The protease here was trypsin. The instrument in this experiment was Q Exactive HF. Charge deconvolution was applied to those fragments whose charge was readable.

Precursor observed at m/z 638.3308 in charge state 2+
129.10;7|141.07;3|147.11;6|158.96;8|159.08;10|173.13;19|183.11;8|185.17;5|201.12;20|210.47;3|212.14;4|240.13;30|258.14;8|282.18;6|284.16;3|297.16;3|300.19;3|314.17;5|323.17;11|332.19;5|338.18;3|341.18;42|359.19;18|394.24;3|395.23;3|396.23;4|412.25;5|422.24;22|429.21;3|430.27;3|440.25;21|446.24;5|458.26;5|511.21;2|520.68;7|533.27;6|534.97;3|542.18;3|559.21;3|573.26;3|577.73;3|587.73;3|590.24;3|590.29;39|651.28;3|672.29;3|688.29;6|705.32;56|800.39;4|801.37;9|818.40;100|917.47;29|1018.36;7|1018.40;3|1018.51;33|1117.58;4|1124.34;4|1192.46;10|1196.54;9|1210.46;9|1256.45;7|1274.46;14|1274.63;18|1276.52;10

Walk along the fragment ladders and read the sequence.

Precursor neutral mass is 1274.647 Da (m/z 638.3308, charge state 2+).

Start at 19.018 (water plus a proton) and follow the y series from the C-terminus:
y1 147.11: +128.09 = K
y3 332.19: +185.08 = a gap, perhaps A + N, or G + Q
y4 446.24: +114.05 = N
y5 533.27: +87.03 = S
y6 590.29: +57.02 = G
y7 705.32: +115.03 = D
y8 818.40: +113.08 = L/I
y9 917.47: +99.07 = V
y10 1018.51: +101.04 = T
y11 1117.58: +99.07 = V
The whole peptide (MH+) lies 158.07 above the last y ion, matching a gap, perhaps A + S, or G + T

Reading from the N-terminal end, the b series starts at a proton (1.007):
b2 159.08: +158.07 = a gap, perhaps A + S, or G + T
b3 258.14: +99.06 = V
b4 359.19: +101.05 = T
b5 458.26: +99.07 = V

Putting the steps together: {158.07}VTVLDGSN{185.08}K. This is not a full sequence. I and L are not distinguished.

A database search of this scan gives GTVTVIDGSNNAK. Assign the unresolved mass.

158.07: GT, 158.069 by calculation
185.08: NA, 185.080 by calculation
The whole peptide comes to 1274.647 Da, against 1274.647 measured.

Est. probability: 99%
What each peak is:
y(1)-H2O 129.10
b(2)-H2O 141.07
y(1) 147.11
b(2) 159.08
y(2)-NH3 201.12
b(3)-H2O 240.13
b(3) 258.14
internal VTV-H2O 282.18
internal VTV 300.19
y(3) 332.19
b(4)-H2O 341.18
b(4) 359.19
y(4)-NH3 429.21
a(5) 430.27
b(5)-H2O 440.25
y(4) 446.24
b(5) 458.26
y(5) 533.27
y(6)-NH3 573.26
y(6) 590.29
y(7)-NH3 688.29
y(7) 705.32
y(8)-H2O 800.39
y(8)-NH3 801.37
y(8) 818.40
y(9) 917.47
y(10) 1018.51
y(11) 1117.58